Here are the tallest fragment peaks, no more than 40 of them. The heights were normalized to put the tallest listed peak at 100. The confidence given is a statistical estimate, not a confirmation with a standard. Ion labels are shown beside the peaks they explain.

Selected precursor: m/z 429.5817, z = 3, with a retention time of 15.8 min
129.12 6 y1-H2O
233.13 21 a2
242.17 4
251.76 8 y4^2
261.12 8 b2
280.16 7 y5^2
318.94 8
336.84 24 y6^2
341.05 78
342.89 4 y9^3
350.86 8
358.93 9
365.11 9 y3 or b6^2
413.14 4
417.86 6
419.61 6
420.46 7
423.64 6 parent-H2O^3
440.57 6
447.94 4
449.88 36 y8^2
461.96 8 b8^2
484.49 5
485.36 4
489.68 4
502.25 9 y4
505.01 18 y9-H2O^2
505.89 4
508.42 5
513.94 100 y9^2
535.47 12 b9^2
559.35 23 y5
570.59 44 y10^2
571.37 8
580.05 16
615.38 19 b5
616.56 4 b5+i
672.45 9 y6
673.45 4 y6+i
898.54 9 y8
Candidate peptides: {"FLKPEIGHFAK": "99%"}
Chemical formula: C63H95N15O14
Calculated mass: 1285.7183 Da
Error: +3.9 ppm
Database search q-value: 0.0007
Source protein: Large ribosomal subunit protein uL3 (rplC, Q4AAE0)
Protein positions: 60-70

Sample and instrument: The study covers Mesomycoplasma hyopneumoniae J and Mesomycoplasma hyopneumoniae 7448. Experimental condition: strain: 7448; treatment: control (no stress). The proteins had been digested by trypsin. Fragment spectra were generated by CID and measured on LTQ Orbitrap Elite. MS2 resolution: low (0.5 m/z tolerance).